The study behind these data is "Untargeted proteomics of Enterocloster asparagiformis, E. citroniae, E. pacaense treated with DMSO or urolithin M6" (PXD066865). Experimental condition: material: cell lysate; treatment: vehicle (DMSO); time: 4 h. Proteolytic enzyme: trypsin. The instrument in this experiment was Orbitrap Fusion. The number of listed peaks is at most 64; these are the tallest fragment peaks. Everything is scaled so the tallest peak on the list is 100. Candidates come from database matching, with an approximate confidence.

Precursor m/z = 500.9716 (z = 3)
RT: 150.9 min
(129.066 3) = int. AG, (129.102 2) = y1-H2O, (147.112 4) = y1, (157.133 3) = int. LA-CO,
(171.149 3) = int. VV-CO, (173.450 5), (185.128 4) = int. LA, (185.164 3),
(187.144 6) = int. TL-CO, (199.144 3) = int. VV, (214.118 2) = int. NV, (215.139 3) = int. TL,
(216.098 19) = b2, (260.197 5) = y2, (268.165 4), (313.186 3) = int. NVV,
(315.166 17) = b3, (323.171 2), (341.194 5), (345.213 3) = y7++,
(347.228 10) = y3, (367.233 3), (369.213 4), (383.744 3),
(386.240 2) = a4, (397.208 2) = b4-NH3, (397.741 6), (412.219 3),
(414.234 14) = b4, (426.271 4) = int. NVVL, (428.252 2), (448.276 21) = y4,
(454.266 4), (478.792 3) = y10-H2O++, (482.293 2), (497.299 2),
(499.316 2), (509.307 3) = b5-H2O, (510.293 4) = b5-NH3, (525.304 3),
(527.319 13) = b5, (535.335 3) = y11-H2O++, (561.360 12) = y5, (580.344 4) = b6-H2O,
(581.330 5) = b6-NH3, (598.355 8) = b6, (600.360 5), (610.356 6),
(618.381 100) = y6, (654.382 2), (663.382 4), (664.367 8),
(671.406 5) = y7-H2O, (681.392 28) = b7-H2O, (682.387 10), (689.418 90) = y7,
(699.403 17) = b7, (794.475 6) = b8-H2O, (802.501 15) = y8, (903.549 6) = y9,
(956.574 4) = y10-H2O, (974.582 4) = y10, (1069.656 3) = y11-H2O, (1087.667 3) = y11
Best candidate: TNVVLATLAGLTSLK - 99%
PTMs: none
Formula: C67H121N17O21
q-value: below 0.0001
Measured neutral mass: 1499.893 Da
Order not fixed by the main ion series: T1-N2